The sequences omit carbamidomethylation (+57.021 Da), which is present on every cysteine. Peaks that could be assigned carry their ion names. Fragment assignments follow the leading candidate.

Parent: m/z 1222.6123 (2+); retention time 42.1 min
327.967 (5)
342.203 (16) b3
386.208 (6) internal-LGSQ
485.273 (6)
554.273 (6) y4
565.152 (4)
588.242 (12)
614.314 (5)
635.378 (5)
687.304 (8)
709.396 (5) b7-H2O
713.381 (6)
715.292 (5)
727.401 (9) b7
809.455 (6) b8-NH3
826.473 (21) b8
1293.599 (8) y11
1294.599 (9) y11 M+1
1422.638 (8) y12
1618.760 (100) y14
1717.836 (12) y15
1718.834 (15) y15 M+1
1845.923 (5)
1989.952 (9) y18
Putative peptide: ELVLGSQVPVEAGETAFYFMTR
ID confidence: 90%
Modified residues: none
Theoretical neutral mass: 2443.2093 Da
Explained intensity: 79%
Source protein: DUF2058 family protein (MXAN_1417, Q1DCE9)
Species: Myxococcus xanthus
Observed mass: 2443.210 Da

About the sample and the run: Sampled organism(s): Myxococcus xanthus DK 1622. Sample details: strain: DK1622 background; material: cells. Peptides were generated by digestion with trypsin. Instrument = Orbitrap Exploris 480; fragmentation = HCD.